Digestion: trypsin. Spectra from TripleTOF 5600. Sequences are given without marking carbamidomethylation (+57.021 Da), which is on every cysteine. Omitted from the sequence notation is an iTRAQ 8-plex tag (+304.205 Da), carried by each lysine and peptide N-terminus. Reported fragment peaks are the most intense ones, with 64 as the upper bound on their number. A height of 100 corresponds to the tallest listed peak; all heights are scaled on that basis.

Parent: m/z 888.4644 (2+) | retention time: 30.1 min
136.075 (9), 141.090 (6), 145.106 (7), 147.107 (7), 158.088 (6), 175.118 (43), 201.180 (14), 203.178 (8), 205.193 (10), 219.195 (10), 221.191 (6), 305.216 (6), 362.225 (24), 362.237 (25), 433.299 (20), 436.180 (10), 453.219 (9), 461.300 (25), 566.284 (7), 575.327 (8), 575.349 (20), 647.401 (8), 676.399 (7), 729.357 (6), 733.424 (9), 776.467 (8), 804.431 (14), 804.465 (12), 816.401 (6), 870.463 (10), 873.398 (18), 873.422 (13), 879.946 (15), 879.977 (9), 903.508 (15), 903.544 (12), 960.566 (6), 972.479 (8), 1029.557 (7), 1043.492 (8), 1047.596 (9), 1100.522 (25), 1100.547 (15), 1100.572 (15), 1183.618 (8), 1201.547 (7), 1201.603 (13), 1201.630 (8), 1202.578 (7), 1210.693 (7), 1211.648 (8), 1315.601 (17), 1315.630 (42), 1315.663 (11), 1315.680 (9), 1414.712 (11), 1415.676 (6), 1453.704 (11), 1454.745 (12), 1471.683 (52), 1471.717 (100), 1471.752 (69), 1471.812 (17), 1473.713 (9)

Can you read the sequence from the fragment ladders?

With m/z 888.4644 and charge 2+, the precursor has a neutral mass of 1774.914 Da.

y series, C-terminal end first, starting from the mass of water plus a proton (19.018):
y1 175.118: +156.100 = R
y3 453.219: +278.101 = possibly D + Y, or F + M
y4 566.284: +113.065 = L/I
y5 729.357: +163.073 = Y
y6 816.401: +87.044 = S
y7 873.422: +57.021 = G
y8 972.479: +99.057 = V
y 1100.547: +128.068 = possibly Q, or A + G
y 1201.603: +101.056 = T
y 1315.630: +114.027 = N
y 1414.712: +99.082 = V
Subtract the last y ion from the whole peptide (MH+): 361.21 = G with the terminal +304.21

The b ladder begins at 1.007 (a proton) and is read from the N-terminus:
b1 362.237: +361.230 = G with the terminal +304.21
b2 461.300: +99.063 = V
b3 575.349: +114.049 = N
b4 676.399: +101.050 = T
b5 733.424: +57.025 = G
b6 804.465: +71.041 = A
b 960.566: +156.101 = possibly R, or G + V
b 1047.596: +87.030 = S

So far the sequence reads GVNTGAVGSYL<gap 278.101>R, with masses in place of the unread parts. Read L as L or I.

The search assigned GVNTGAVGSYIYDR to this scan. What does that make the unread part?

YD weighs 278.090, for the gap of 278.101.
Peptide mass: 1774.916 Da (calculated).

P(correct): 0.99
Fragment ions: 136.075 [immonium Y]; 175.118 [y(1)+]; 305.216 [intact tag]; 362.237 [b(1)+]; 433.299 [a(2)+]; 436.180 [y(3)-NH3+]; 453.219 [y(3)+]; 461.300 [b(2)+]; 566.284 [y(4)+]; 575.349 [b(3)+]; 676.399 [b(4)+]; 729.357 [y(5)+]; 733.424 [b(5)+]; 776.467 [a(6)+]; 804.465 [b(6)+]; 816.401 [y(6)+]; 873.422 [y(7)+]; 879.946 [parent-NH3++]; 903.508 [b(7)+]; 960.566 [b(8)+]; 972.479 [y(8)+]; 1029.557 [b(9)-H2O+]; 1047.596 [b(9)+]; 1100.547 [y(10)+]; 1201.603 [y(11)+]; 1315.630 [y(12)+]; 1414.712 [y(13)+]